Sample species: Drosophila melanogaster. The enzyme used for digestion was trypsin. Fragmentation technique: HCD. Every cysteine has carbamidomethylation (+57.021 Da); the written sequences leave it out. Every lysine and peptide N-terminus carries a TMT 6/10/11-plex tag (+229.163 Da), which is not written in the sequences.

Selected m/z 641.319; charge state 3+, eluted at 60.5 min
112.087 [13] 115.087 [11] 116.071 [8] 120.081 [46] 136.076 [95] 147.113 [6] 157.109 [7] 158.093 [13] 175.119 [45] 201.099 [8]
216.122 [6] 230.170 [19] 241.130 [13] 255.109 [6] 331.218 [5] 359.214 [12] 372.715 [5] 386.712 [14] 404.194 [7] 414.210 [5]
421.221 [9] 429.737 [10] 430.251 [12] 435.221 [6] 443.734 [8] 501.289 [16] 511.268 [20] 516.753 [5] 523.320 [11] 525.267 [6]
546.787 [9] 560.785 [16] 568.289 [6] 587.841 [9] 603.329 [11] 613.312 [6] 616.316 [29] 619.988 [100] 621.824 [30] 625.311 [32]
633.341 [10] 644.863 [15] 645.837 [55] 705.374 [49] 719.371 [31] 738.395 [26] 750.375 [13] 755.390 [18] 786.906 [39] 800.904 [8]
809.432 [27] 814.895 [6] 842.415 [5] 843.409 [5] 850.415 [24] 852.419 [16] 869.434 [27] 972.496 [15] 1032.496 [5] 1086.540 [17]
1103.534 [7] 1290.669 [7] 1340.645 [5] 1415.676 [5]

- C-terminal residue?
  Arginine (R).

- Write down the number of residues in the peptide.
  Its length is 14 residues.

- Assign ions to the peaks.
  175.119 y1+ +R
359.214 b1+ +E
430.251 b2+ +A
501.289 b3+ +A
616.316 b4+ +D
386.712 b5++ +R
443.734 b6++ +N
525.267 b7++ +Y
560.785 b8++ +A
1290.669 b10+ +LG
645.837 b10++
719.371 b11++ +F
800.904 b12++ +Y
157.109 y1-H2O+
158.093 y1-NH3+
421.221 y3-CH4SO+
568.289 y4-CH4SO+
625.311 y5-CH4SO+
738.395 y6-CH4SO+
809.432 y7-CH4SO+
972.496 y8-CH4SO+
1086.540 y9-CH4SO+
755.390 b5-NH3+
869.434 b6-NH3+
435.221 b6-NH3++
1032.496 b7-NH3+
516.753 b7-NH3++
1103.534 b8-NH3+
331.218 a1+
619.988 parent-CH4SO+++
414.210 AADR internal
112.087 Imm-R-NH3
120.081 Imm-F
136.076 Imm-Y
230.170 tag ion

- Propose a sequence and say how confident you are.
    EAADRNYALGFYM(+15.99)R (prob. 99%)

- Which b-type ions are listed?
  b1, b2, b3, b4, b5, b6, b7, b8, b10, b11 and b12.

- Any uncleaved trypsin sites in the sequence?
  1 skipped, after R5.

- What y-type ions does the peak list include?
  y1.

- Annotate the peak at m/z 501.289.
  m/z 501.289: b3+, the first 3 residues (EAA), charge 1+.